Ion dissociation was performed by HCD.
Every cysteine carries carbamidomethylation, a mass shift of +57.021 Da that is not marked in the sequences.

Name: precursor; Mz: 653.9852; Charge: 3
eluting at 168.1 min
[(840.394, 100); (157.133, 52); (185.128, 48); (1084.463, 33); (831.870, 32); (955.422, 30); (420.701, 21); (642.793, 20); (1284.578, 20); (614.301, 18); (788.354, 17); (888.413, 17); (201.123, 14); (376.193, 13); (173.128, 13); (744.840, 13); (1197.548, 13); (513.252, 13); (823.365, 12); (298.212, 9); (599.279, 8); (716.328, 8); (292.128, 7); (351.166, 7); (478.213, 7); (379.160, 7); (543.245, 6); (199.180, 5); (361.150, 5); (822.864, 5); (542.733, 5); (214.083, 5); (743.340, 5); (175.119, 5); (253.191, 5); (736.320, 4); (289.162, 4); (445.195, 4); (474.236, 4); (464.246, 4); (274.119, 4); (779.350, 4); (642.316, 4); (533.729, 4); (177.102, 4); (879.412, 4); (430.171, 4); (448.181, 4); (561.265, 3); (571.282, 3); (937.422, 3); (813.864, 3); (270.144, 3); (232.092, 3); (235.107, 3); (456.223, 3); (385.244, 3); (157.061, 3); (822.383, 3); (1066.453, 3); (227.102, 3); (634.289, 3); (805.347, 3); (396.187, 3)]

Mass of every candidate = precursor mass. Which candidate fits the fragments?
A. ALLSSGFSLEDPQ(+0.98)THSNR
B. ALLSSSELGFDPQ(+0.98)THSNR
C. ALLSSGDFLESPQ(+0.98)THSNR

Candidate A, ALLSSGFSLEDPQ(+0.98)THSNR.

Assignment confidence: very high
Fragment annotation:
m/z 840.394: y(7)
m/z 157.133: a(2)
m/z 185.128: b(2)
m/z 1084.463: y(9)
m/z 831.870: y(15)++
m/z 955.422: y(8)
m/z 420.701: y(7)++
m/z 642.793: y(11)++
m/z 1284.578: y(11)
m/z 614.301: y(5)
m/z 788.354: y(14)++
m/z 888.413: y(16)++
m/z 201.123: int. LS
m/z 376.193: y(3)
m/z 173.128: int. LS-CO
m/z 744.840: y(13)++
m/z 1197.548: y(10)
m/z 513.252: y(4)
m/z 823.365: y(7)-NH3
m/z 298.212: b(3)
m/z 599.279: y(10)++
m/z 716.328: y(12)++
m/z 292.128: int. SGF
m/z 478.213: y(8)++
m/z 379.160: int. SSGF
m/z 822.864: y(15)-H2O++
m/z 542.733: y(9)++
m/z 214.083: int. SSG-H2O
m/z 743.340: y(6)
m/z 175.119: y(1)
m/z 736.320: y(13)-NH3++
m/z 289.162: y(2)
m/z 445.195: int. SLED
m/z 274.119: int. SGF-H2O
m/z 779.350: y(14)-H2O++
m/z 533.729: y(9)-H2O++
m/z 879.412: y(16)-H2O++
m/z 232.092: int. SSG
m/z 235.107: int. FS
m/z 385.244: b(4)
m/z 822.383: y(7)-H2O
m/z 1066.453: y(9)-H2O
m/z 227.102: int. PQ(+0.98)